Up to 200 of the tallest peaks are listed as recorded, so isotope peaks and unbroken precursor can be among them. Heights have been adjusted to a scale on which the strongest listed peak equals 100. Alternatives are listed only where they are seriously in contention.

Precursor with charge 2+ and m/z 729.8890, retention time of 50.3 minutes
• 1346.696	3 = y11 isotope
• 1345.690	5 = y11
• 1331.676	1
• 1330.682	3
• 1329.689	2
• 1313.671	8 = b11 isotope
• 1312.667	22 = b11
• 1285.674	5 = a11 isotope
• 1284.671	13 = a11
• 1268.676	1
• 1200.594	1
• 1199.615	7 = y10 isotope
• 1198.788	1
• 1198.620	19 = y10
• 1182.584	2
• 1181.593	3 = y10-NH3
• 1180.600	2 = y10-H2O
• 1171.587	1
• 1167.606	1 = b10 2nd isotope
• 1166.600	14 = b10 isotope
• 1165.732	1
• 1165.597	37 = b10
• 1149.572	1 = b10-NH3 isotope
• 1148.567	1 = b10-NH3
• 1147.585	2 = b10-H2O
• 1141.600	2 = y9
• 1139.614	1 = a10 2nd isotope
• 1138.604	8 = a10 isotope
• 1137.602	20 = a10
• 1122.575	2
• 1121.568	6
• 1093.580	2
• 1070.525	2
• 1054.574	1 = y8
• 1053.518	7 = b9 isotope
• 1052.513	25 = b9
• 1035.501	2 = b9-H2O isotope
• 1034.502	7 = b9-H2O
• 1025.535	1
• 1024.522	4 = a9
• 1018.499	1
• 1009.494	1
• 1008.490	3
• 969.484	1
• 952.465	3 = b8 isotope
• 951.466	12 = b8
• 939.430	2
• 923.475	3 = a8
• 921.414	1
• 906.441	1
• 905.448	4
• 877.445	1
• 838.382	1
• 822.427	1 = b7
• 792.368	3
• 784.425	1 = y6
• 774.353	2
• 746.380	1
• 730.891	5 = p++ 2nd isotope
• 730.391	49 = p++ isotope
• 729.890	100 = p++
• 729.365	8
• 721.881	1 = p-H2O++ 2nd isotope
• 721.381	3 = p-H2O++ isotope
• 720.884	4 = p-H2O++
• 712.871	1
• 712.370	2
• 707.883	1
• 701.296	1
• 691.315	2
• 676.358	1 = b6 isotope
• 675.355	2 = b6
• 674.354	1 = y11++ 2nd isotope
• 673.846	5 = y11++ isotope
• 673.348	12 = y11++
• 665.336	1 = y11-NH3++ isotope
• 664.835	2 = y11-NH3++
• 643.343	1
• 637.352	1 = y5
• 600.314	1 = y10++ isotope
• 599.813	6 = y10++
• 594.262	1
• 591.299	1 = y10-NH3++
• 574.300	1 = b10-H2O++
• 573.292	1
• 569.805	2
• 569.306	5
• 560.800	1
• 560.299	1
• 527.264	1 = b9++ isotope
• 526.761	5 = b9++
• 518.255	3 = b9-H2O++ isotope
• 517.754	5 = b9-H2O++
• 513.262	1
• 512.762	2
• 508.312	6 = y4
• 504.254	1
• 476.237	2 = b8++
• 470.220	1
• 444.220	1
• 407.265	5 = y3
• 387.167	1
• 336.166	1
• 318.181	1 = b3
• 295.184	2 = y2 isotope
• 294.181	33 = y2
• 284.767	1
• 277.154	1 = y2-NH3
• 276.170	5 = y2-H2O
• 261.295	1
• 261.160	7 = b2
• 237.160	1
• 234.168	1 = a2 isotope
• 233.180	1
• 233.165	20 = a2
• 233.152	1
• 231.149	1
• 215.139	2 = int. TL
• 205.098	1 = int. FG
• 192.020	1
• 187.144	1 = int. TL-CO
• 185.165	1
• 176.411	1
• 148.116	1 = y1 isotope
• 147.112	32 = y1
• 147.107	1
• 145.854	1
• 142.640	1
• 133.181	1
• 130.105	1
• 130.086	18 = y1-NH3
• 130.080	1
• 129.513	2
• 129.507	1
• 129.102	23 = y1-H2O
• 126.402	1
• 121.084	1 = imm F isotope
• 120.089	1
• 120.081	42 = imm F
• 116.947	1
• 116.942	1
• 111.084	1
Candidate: LFGSNRFETLFK
Conf.: 0.99
Elemental formula: C69H103N17O18; Monoisotopic mass: 1457.7667 Da; Specificity: one end was not made by the enzyme; Residues whose order the peaks leave open: N5-R6

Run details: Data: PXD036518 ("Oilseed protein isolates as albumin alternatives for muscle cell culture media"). Experimental condition: organism: Glycine max; material: soybean protein isolate; extract: alkaline extraction, acid precipitation, soluble at pH 7.2, ultrafiltration 3 kDa. Digestion enzyme: trypsin. Peptides were fragmented with HCD and the spectra were recorded on Orbitrap Exploris 480.